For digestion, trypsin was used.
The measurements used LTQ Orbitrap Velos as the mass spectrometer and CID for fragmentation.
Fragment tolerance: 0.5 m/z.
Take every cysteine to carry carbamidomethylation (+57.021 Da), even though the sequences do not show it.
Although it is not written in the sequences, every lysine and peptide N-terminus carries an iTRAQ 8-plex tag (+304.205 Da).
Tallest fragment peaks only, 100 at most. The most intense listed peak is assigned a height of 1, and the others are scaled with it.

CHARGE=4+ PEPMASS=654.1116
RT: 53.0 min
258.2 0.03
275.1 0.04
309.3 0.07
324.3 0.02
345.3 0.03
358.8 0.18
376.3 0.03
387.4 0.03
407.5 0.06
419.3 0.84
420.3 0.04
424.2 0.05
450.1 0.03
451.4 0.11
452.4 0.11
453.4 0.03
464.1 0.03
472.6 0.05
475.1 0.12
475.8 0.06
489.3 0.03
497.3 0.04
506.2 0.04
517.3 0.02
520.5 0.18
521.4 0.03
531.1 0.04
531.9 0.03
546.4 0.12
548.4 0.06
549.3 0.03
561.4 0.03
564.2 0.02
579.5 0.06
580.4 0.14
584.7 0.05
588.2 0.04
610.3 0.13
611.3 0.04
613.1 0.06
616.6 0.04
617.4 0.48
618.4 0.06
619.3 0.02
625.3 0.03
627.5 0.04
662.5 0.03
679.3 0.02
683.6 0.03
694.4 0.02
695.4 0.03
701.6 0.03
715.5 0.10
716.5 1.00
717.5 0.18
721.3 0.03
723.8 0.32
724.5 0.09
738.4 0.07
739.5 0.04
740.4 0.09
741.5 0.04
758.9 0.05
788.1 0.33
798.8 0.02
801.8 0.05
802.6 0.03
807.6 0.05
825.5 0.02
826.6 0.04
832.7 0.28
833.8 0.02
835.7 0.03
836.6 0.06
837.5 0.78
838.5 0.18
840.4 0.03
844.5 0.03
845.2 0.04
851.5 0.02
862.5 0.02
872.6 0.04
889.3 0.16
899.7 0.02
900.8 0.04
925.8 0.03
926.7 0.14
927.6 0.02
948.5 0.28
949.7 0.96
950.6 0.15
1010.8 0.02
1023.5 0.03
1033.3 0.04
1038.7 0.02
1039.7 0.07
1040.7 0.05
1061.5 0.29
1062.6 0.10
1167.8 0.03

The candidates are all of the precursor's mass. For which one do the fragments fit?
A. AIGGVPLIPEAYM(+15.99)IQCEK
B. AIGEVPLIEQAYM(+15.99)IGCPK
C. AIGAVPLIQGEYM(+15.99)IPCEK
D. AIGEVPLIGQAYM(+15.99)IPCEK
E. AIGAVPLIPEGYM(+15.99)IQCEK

The answer is C. Looking at matched b and y ions, we get 8 for A, 9 for B, 23 for C, 13 for D and 16 for E.

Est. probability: 99%
Annotation: b5 at 716.5; y13++ at 949.7; y4++ at 419.3; y4 at 837.5; b4 at 617.4; y10++ at 788.1; y9++ at 723.8; b13++ at 832.7; y4 iso1 at 838.5; b5++ at 358.8; b5 iso1 at 717.5; b8++ at 520.5; b14++ at 889.3; y5 at 950.6; y2 at 580.4; b7 at 926.7; b3 at 546.4; y1 at 451.4; y3 at 740.4; b8 at 1039.7; b4 iso1 at 618.4; b8 iso1 at 1040.7; y3 iso1 at 741.5; b2 at 489.3; y11++ at 844.5; b9 at 1167.8; b1 at 376.3; b7 iso1 at 927.6